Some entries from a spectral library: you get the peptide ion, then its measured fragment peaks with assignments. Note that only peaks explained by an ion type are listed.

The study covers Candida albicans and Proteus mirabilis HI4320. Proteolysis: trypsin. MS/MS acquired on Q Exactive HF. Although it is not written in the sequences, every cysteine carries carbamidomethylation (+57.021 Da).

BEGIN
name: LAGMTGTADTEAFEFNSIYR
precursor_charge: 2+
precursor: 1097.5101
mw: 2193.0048
Ion m/z  I(rel)  assignment
120.081  52  imm F
136.076  67  imm Y
157.134  163  a2
159.077  74  TG internal
161.075  64  GM-28 internal
175.119  304  y1
185.128  350  b2
189.069  87  GM internal
215.085  85  MT-18 internal
233.096  122  MT internal
242.150  999  b3
272.105  162  GMT-18 internal
288.119  61  TAD internal
290.116  172  GMT internal
321.156  88  y2-17
338.182  210  y2
361.154  88  AGMT internal
451.268  88  y3
538.299  258  y4
614.290  61  b7-18
635.316  49  y5-17
652.340  179  y5
799.408  383  y6
928.455  259  y7
1075.522  338  y8
1146.554  377  y9
1275.602  237  y10
1376.648  352  y11
1474.647  81  y12-17
1491.676  286  y12
1562.717  271  y13
1663.751  71  y14
1703.758  62  y15-17
1720.795  224  y15
1821.828  154  y16
END
How sure: 0.99

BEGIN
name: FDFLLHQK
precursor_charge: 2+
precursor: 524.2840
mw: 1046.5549
Ion m/z  I(rel)  assignment
120.081  999  imm F
129.102  74  y1-18
130.086  53  y1-17
147.113  63  y1
223.157  19  LH-28 internal
233.165  39  FL-28 internal
235.107  134  a2
251.150  97  LH internal
257.162  71  y2-18
258.143  90  y2-17
261.160  18  FL internal
263.103  162  b2
266.124  118  HQ internal
275.172  47  y2
364.232  33  LLH internal
376.189  39  DFL internal
379.208  24  LHQ internal
410.173  25  b3
412.231  153  y3
511.301  34  FLLH internal
638.395  43  y5
785.468  32  y6
END
How sure: 0.99

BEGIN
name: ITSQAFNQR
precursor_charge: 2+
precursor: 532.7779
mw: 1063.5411
Ion m/z  I(rel)  assignment
120.081  360  imm F
158.092  122  y1-17
161.092  90  TS-28 internal
171.076  109  TS-18 internal
175.119  550  y1
187.144  650  a2
189.087  74  TS internal
191.118  76  AF-28 internal
197.128  300  b2-18
198.087  55  SQ-18 internal
200.102  47  QA internal
215.138  319  b2
216.097  306  SQ internal
219.113  52  AF internal
243.109  69  NQ internal
269.124  82  SQA-18 internal
284.160  86  b3-18
286.151  199  y2-17
287.132  167  SQA internal
303.177  146  y2
388.182  46  TSQA internal
400.192  195  y3-17
417.221  280  y3
547.266  91  y4-17
564.288  543  y4
618.301  79  y5-17
635.325  999  y5
746.359  199  y6-17
763.384  294  y6
832.402  64  y7-18
833.391  91  y7-17
850.415  982  y7
951.462  500  y8
END
How sure: 0.99

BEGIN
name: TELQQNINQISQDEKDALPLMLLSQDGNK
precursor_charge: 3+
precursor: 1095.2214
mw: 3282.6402
Ion m/z  I(rel)  assignment
129.103  212  y1-18
183.150  165  LP-28 internal
203.103  491  a2
211.144  259  LP internal
216.099  85  SQ internal
228.134  92  NI internal
231.098  999  b2
242.150  302  LQ internal
243.109  255  QN internal
257.125  111  QQ internal
318.178  322  y3
326.174  76  b3-18
331.124  74  SQD internal
342.183  190  PLM internal
344.183  247  b3
356.194  175  QNI internal
370.210  88  LQQ internal
428.252  60  KDAL internal
433.205  204  y4
455.271  169  LPLM internal
472.242  137  b4
484.254  60  LQQN internal
544.234  71  y5-17
561.264  106  y5
600.302  71  b5
631.273  62  y6-17
648.295  598  y6
697.316  87  b6-17
714.341  64  b6
761.380  332  y7
827.435  86  b7
874.463  290  y8
1005.504  235  y9
1118.584  89  y10
1197.627  60  y11-18
1198.618  62  y11-17
1215.642  935  y11
1328.718  103  y12
1399.752  73  y13
1514.783  80  y14
END
How sure: 0.99